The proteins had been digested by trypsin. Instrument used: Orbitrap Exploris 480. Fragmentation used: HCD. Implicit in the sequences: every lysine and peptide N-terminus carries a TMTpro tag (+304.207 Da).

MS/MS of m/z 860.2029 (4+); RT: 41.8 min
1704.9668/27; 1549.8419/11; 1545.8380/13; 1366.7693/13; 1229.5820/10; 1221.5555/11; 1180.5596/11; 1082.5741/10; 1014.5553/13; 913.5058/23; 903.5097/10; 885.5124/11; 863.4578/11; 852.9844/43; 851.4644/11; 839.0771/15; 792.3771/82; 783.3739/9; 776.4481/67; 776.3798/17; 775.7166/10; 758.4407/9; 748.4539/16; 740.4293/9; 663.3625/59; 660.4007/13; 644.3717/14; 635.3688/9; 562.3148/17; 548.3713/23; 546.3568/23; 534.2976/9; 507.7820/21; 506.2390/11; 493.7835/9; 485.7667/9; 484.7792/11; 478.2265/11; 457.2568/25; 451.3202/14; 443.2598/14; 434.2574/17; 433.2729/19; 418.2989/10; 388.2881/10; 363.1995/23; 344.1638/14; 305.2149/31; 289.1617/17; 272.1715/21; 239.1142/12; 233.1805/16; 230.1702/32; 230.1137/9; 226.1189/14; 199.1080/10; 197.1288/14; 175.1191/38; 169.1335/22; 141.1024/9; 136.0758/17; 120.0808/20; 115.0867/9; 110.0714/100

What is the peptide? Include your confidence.
EQTLHTPVM[Oxidation]M[Oxidation]QTPQLTSTIMREPK
Assignment confidence: 99%

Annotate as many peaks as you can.
451.3202: y1
548.3713: y2
1366.7693: y9
740.4293: y10++
1704.9668: y12
852.9844: y12++
903.5097: y13++
434.2574: b1
562.3148: b2
663.3625: b3
776.4481: b4
913.5058: b5
457.2568: b5++
1014.5553: b6
507.7820: b6++
758.4407: b4-H2O
635.3688: a3
748.4539: a4
885.5124: a5
169.1335: internal PV-CO
197.1288: internal PV
199.1080: internal TP
226.1189: internal PQ
230.1137: internal QT
239.1142: internal HT
344.1638: internal PVM[Oxidation]
110.0714: imm(H)
305.2149: intact tag

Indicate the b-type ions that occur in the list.
b1, b2, b3, b4, b5 and b6.

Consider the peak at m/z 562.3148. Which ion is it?
Assignment for m/z 562.3148: b2, i.e. the first 2 residues (EQ), charge 1+.

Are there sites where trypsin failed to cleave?
1 missed, following R21.